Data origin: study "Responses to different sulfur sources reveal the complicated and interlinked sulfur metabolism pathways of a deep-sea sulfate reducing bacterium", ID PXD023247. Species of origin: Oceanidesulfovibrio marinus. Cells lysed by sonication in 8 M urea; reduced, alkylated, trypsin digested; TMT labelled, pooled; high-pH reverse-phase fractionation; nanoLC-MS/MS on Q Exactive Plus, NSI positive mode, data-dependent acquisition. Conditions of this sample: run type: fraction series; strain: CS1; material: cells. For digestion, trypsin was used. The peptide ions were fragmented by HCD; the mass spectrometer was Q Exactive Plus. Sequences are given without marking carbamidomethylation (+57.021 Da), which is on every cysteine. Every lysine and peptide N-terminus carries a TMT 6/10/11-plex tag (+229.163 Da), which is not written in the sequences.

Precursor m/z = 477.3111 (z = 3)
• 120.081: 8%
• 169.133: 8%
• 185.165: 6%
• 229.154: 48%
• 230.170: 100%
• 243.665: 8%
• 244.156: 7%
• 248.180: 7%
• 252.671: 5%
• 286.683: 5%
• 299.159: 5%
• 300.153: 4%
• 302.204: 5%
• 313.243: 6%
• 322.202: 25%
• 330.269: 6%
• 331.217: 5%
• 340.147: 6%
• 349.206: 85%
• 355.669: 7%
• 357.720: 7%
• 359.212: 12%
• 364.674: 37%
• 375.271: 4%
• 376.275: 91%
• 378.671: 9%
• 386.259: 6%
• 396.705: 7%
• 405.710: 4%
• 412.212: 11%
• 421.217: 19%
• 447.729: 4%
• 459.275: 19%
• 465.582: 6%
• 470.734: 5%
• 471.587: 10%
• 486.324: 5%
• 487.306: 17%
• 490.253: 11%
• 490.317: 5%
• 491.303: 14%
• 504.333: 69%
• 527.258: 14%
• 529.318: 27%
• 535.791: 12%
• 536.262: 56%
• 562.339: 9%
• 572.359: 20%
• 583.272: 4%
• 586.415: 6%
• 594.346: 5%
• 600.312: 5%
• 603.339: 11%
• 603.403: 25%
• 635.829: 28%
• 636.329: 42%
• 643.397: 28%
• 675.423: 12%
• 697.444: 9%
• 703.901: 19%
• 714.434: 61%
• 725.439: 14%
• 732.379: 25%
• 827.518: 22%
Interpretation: TQIAALVQK (firm)
Formula: C59[13C]8H118N14[15N]2O17; Monoisotopic mass: 1428.9070 Da; Share of listed intensity explained: 41%; Bond coverage: 8 of 8; From protein: Diguanylate phosphodiesterase (DQK91_12630, A0A6P1ZHB6); Location: 136-144; Precursor neutral mass: 1428.911 Da; Residues whose order the peaks leave open: none
Labelled peaks:
• 120.081: 8% [?]
• 169.133: 8% [?]
• 185.165: 6% [?]
• 229.154: 48% [?]
• 230.170: 100% [tag ion]
• 243.665: 8% [?]
• 244.156: 7% [y2-NH3++]
• 248.180: 7% [?]
• 252.671: 5% [y2++]
• 286.683: 5% [?]
• 299.159: 5% [?]
• 300.153: 4% [?]
• 302.204: 5% [y3++]
• 313.243: 6% [?]
• 322.202: 25% [?]
• 330.269: 6% [?]
• 331.217: 5% [b1+]
• 340.147: 6% [?]
• 349.206: 85% [?]
• 355.669: 7% [?]
• 357.720: 7% [?]
• 359.212: 12% [?]
• 364.674: 37% [?]
• 375.271: 4% [?]
• 376.275: 91% [y1+]
• 378.671: 9% [?]
• 386.259: 6% [?]
• 396.705: 7% [?]
• 405.710: 4% [?]
• 412.212: 11% [?]
• 421.217: 19% [?]
• 447.729: 4% [?]
• 459.275: 19% [b2+]
• 465.582: 6% [?]
• 470.734: 5% [?]
• 471.587: 10% [?]
• 486.324: 5% [y7++]
• 487.306: 17% [y2-NH3+]
• 490.253: 11% [?]
• 490.317: 5% [?]
• 491.303: 14% [?]
• 504.333: 69% [y2+]
• 527.258: 14% [?]
• 529.318: 27% [?]
• 535.791: 12% [?]
• 536.262: 56% [?]
• 562.339: 9% [?]
• 572.359: 20% [b3+]
• 583.272: 4% [?]
• 586.415: 6% [?]
• 594.346: 5% [?]
• 600.312: 5% [?]
• 603.339: 11% [?]
• 603.403: 25% [y3+]
• 635.829: 28% [?]
• 636.329: 42% [?]
• 643.397: 28% [b4+]
• 675.423: 12% [?]
• 697.444: 9% [?]
• 703.901: 19% [?]
• 714.434: 61% [b5+]
• 725.439: 14% [?]
• 732.379: 25% [?]
• 827.518: 22% [b6+]